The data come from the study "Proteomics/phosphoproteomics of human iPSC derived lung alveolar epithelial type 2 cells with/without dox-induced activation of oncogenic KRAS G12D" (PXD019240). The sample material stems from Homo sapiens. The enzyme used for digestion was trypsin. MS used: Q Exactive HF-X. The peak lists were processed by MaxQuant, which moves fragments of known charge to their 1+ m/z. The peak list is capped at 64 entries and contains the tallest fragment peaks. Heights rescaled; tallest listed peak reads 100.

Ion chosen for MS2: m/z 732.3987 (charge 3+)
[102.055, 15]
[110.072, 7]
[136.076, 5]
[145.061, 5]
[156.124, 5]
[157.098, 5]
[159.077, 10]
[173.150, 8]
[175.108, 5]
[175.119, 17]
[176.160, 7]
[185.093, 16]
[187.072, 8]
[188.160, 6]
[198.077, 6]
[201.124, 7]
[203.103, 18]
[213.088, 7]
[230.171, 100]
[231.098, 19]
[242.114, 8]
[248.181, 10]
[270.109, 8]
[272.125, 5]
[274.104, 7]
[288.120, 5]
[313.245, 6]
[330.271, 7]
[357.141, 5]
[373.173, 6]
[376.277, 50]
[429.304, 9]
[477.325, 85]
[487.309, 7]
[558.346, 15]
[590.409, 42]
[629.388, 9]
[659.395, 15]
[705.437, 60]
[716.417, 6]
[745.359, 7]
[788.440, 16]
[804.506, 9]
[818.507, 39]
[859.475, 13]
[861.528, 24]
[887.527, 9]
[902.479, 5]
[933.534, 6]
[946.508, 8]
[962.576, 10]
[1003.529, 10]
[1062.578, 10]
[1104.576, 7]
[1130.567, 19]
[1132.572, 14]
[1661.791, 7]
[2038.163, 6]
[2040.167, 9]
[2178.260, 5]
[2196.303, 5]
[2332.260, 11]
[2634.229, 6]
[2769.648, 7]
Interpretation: TEAK(+229.16)EASGETTGVDITK(+229.16)
Conf.: 99%
Mods: a TMT 6/10/11-plex tag on K4 and a TMT 6/10/11-plex tag on K17
Error: +0.4 ppm
Bonds covered: 14 of 16
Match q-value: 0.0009
Species: Homo sapiens
Precursor neutral mass: 2194.174 Da
Residues the ladder does not order: T1-E2, A3-K4
Labelled peaks: {"102.055": "Imm-E", "145.061": "internal SG", "157.098": "internal GV", "159.077": "internal AS", "187.072": "internal GE", "203.103": "a2", "213.088": "b2-H2O", "230.171": "tag ion", "231.098": "b2", "270.109": "internal EAS-H2O", "272.125": "internal GVD", "274.104": "internal SGE", "288.120": "internal EAS", "373.173": "internal TGVD", "376.277": "y1", "429.304": "internal AK(+229.16)", "477.325": "y2", "487.309": "internal K(+229.16)E", "558.346": "internal EAK(+229.16)", "590.409": "y3", "629.388": "internal AK(+229.16)EA", "659.395": "b4", "705.437": "y4", "788.440": "b5", "804.506": "y5", "859.475": "b6", "861.528": "y6", "946.508": "b7", "962.576": "y7", "1003.529": "b8", "1104.576": "a9", "1132.572": "b9"}